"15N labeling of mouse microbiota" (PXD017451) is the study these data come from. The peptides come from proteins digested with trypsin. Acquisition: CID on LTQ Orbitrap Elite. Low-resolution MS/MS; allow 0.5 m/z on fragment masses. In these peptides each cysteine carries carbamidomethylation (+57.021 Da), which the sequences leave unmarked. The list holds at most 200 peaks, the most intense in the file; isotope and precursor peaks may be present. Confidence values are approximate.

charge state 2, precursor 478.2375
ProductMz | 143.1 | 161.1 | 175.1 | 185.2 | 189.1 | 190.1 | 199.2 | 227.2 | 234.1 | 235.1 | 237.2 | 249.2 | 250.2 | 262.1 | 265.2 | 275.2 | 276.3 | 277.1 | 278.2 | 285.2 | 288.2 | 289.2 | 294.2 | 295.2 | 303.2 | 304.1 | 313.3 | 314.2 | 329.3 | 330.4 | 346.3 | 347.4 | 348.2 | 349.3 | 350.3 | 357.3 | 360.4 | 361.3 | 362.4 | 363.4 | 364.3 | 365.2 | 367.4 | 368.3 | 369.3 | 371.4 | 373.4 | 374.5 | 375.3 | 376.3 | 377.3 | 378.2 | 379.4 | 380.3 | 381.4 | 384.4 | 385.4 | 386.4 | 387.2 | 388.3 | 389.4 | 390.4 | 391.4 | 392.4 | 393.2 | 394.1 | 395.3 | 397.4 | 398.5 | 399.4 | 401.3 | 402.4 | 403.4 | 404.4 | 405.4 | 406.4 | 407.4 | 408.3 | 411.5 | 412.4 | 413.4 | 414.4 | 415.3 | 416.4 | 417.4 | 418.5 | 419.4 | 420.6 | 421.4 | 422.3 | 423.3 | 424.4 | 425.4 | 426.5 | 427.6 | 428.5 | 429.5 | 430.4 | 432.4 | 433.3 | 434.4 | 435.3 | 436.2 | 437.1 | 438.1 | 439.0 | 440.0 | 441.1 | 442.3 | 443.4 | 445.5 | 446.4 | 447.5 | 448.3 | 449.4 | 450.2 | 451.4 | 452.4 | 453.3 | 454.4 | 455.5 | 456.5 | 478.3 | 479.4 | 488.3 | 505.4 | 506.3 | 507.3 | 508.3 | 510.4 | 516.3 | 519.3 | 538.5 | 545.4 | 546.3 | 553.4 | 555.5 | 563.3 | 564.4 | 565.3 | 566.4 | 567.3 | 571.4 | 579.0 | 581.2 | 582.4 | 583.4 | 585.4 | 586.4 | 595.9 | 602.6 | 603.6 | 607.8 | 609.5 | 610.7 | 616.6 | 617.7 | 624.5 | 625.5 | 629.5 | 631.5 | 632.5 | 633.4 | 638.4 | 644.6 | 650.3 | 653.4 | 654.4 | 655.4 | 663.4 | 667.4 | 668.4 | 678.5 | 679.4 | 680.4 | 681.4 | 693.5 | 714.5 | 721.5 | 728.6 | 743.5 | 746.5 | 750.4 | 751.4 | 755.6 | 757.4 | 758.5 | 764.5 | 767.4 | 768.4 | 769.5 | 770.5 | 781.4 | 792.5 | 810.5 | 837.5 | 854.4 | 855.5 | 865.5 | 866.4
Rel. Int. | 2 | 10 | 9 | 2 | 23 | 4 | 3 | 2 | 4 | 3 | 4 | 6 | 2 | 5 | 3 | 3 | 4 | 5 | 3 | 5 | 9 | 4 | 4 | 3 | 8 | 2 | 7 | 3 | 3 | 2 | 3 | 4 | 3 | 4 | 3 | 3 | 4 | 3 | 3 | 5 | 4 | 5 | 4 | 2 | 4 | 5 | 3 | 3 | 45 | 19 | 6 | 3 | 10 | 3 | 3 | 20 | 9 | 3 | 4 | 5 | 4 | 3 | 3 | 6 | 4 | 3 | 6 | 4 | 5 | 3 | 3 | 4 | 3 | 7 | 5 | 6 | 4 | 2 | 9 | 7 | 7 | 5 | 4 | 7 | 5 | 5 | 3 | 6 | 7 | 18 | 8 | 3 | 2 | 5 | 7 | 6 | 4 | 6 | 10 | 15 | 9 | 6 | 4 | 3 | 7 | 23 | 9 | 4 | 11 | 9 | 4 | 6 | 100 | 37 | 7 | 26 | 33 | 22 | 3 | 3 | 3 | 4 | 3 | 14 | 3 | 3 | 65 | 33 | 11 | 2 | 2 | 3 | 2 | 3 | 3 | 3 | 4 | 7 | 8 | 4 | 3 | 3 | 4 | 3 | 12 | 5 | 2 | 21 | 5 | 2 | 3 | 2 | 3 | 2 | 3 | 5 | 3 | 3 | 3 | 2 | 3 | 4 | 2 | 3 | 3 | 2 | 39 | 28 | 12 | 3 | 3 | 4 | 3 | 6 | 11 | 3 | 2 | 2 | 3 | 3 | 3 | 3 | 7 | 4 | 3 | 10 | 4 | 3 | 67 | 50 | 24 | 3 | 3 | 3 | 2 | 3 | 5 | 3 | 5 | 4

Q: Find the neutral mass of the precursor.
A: Take the m/z, subtract 1.00728, multiply what remains by 2, and you get 954.460 Da.

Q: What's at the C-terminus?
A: Residue: arginine (R).

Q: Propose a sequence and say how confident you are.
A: TSNFMSIR
ID confidence: 99%
Other contenders: none found

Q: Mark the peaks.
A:
- y1, 175.1
- y2, 288.2
- y3, 375.3
- y4, 506.3
- y5, 653.4
- y6, 767.4
- y6^2, 384.4
- y7, 854.4
- b2, 189.1
- b3, 303.2
- b4, 450.2
- b5, 581.2
- b3-H2O, 285.2
- a2, 161.1
- a3, 275.2
- a4, 422.3
- b5 isotope, 582.4
- y7 isotope, 855.5

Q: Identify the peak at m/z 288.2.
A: Identity of m/z 288.2: y2 - the last 2 residues (IR), charge 1+.

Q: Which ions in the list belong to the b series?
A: b2, b3, b4 and b5.